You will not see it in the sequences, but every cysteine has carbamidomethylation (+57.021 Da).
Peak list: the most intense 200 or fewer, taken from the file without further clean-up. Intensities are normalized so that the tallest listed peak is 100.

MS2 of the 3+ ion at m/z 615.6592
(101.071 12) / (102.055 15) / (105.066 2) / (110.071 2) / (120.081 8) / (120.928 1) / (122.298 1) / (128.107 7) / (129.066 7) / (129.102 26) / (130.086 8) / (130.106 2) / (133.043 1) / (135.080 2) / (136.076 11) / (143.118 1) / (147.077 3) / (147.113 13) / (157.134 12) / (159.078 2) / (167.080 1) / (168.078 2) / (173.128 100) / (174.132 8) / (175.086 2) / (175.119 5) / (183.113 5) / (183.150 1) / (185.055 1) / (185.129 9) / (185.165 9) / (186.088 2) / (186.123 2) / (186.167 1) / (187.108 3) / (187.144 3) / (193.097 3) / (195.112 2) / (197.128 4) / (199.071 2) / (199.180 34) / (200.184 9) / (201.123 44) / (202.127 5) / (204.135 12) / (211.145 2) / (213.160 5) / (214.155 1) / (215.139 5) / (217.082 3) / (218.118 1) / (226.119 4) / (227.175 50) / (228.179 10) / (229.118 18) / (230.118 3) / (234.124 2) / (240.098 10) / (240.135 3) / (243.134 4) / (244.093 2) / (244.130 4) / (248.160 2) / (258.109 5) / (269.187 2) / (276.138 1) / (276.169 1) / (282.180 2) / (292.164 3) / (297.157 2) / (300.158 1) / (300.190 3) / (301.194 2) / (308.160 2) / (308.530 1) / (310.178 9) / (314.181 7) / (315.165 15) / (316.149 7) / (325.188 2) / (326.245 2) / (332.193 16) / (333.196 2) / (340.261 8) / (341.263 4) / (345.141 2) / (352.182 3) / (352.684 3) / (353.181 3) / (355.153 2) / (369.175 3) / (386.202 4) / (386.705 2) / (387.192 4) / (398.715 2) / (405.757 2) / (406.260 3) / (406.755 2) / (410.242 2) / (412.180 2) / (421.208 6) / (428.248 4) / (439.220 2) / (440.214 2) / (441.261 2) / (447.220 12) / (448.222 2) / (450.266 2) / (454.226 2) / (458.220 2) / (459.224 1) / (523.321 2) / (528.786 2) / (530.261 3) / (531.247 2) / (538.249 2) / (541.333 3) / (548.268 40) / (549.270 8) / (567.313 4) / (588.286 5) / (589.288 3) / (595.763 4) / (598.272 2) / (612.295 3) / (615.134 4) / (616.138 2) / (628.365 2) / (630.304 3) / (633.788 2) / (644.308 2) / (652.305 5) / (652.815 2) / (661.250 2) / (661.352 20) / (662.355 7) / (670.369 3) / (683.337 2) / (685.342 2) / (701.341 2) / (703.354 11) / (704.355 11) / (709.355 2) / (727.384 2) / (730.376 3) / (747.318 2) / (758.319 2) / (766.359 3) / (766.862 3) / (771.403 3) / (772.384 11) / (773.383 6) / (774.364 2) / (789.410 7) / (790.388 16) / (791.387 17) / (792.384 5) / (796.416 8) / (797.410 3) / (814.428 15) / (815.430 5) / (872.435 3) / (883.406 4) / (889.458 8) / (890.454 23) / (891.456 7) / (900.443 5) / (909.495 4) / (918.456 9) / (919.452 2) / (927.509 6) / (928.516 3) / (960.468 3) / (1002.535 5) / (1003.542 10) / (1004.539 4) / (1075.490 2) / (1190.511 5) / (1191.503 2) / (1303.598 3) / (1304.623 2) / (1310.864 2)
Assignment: IADKLEGSIEQITDQGK (0.99)
Precursor mass error: +1.7 ppm
Matched intensity: 33%
Bonds covered: 14 of 16
Protein: Apolipoprotein B-100 (LOC106571178, A0A1S3M854)
Protein positions: 3013-3029
Protein's organism: Salmo salar
Measured neutral mass: 1843.956 Da
Residues whose order the peaks leave open: I1-A2, G7-S8
Peak assignments: 147.113 [y1 +K]; 204.135 [y2 +G]; 332.193 [y3 +Q]; 447.220 [y4 +D]; 548.268 [y5 +T]; 661.352 [y6 +I]; 789.410 [y7 +Q]; 918.456 [y8 +E]; 1304.623 [y12]; 652.815 [y12(2+)]; 709.355 [y13(2+) +L]; 185.129 [b2 +IA]; 300.158 [b3 +D]; 428.248 [b4 +K]; 541.333 [b5 +L]; 670.369 [b6 +E]; 814.428 [b8 +GS]; 927.509 [b9 +I]; 528.786 [b10(2+) +E]; 129.102 [y1-18]; 130.086 [y1-17]; 186.123 [y2-18]; 187.108 [y2-17]; 314.181 [y3-18]; 315.165 [y3-17]; 530.261 [y5-18]; 531.247 [y5-17]; 771.403 [y7-18]; 772.384 [y7-17]; 386.202 [y7-18(2+)]; 900.443 [y8-18]; 644.308 [y12-17(2+)]; 410.242 [b4-18]; 523.321 [b5-18]; 796.416 [b8-18]; 398.715 [b8-18(2+)]; 909.495 [b9-18]; 157.134 [a2]; 345.141 [TDQ internal]; 101.071 [Q immonium]; 102.055 [E immonium]; 130.106 [y1-18+i]; 333.196 [y3+i]; 386.705 [y7-18(2+)+i]; 448.222 [y4+i]; 549.270 [y5+i]; 662.355 [y6+i]; 773.383 [y7-17+i]; 815.430 [b8+i]; 919.452 [y8+i]; 928.516 [b9+i]

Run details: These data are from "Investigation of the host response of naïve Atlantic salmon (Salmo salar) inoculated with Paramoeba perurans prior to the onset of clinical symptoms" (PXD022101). Taxon: Salmo salar. Naive Atlantic salmon were challenged with the amoeba Paramoeba perurans, the cause of amoebic gill disease, and gill and serum were sampled from unchallenged controls and at 2, 3, 4, 7, 9, 11 and 14 days post-inoculation (four fish per timepoint). Label-free proteomics compared each timepoint with naive controls to characterise the early host immune response. This deposit holds serum runs only. Conditions of this sample: material: blood serum. Digestion protease: trypsin. Spectra were acquired by HCD fragmentation; the instrument was Q Exactive.